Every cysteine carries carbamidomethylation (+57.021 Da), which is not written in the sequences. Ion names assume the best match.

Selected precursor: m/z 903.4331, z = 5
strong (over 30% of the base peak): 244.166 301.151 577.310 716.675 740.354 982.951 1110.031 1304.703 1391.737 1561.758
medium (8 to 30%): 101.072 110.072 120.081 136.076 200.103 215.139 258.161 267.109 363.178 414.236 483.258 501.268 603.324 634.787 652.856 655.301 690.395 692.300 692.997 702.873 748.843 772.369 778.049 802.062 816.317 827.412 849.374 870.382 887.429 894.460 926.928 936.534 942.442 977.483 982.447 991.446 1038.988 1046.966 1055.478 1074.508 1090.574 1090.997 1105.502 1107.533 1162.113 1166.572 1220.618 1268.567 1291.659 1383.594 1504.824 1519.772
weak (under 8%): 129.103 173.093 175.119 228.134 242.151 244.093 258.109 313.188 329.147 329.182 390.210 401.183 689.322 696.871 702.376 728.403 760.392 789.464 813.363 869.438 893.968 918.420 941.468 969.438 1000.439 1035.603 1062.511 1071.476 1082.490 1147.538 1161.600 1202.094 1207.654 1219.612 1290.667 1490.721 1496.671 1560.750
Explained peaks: 175.119 (y1 +R), 390.210 (y3 +NT), 603.324 (y5 +NV), 827.412 (y7 +SH), 942.442 (y8 +D), 1105.502 (y9 +Y), 1268.567 (y10 +Y), 634.787 (y10(2+)), 1383.594 (y11 +D), 692.300 (y11(2+)), 1496.671 (y12 +L), 748.843 (y12(2+)), 813.363 (y13(2+) +E), 870.382 (y14(2+) +N), 926.928 (y15(2+) +L), 991.446 (y16(2+) +E), 1055.478 (y17(2+) +Q), 1090.997 (y18(2+) +A), 1147.538 (y19(2+) +I), 267.109 (b2 +HE), 816.317 (b7), 1000.439 (b9 +LA), 1071.476 (b10 +A), 918.420 (b16(2+)), 982.447 (b17(2+) +Q), 655.301 (b17(3+)), 1038.988 (b18(2+) +I), 692.997 (b18(3+)), 1074.508 (b19(2+) +A), 716.675 (b19(3+)), 1110.031 (b20(2+) +A), 740.354 (b20(3+)), 1166.572 (b21(2+) +I), 778.049 (b21(3+)), 1202.094 (b22(2+) +A), 887.429 (b24(3+) +QE), 1046.966 (y17-NH3(2+)), 1082.490 (y18-NH3(2+)), 200.103 (AQ internal), 228.134 (LN internal), 242.151 (QI internal), 244.093 (QD internal), 258.109 (EQ internal), 313.188 (QIA internal), 329.147 (AQE internal), 101.072 (immonium Q), 110.072 (immonium H), 120.081 (immonium F), 136.076 (immonium Y), 982.951 (b17(2+) M+1)
Suggested sequence: HEAFESDLAAHQDRVEQIAAIAQELNELDYYDSHNVNTR as its M+1 isotope
Certainty: strong
Modifications: none
Monoisotopic mass: 4511.1014 Da
Organism: Homo sapiens
Neutral mass: 4512.129 Da (M+1 peak)
Order taken from the database: H1-E2, A3-D7, L8-A9, H11-E16, S33-H34, N35-V36, N37-T38

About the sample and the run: Source organism: Homo sapiens. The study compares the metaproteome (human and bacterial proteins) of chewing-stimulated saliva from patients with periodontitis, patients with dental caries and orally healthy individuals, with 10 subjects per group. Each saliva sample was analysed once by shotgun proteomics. Conditions of this sample: material: stimulated saliva; extract: LysC and trypsin digest; method: nano-LC C18 reversed phase, Q Exactive HF, top12 DDA HCD. The peptides result from digestion with trypsin. Peptide fragmentation: HCD.